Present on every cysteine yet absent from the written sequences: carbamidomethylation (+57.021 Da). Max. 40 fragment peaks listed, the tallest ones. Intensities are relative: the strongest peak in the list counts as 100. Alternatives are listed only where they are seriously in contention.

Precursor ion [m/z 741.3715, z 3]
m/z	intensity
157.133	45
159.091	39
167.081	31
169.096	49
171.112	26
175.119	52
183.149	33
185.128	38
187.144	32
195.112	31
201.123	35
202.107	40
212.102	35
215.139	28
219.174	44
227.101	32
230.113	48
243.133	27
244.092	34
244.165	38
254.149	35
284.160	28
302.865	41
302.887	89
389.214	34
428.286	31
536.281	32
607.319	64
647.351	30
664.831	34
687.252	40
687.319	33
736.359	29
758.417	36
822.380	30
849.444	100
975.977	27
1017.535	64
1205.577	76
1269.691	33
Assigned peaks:
389.214  y4
195.112  y4^2+
536.281  y5 +F
607.319  y6 +A
736.359  y7 +E
849.444  y8 +L
1017.535  y10 +PA
975.977  y18^2+
1205.577  b11
201.123  y2-NH3
254.149  b3-H2O
244.165  a3
Putative peptide: GTLEDQIIQANPALEAFGNAK and a sodium ion in place of a proton (+21.982 Da), position not fixed by the fragments (0.40); alternatively none of these (0.60)

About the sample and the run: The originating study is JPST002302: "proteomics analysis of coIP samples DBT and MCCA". The sample is from Mus musculus. The protein sample was treated with trypsin for digestion. Instrument: Q Exactive, HCD.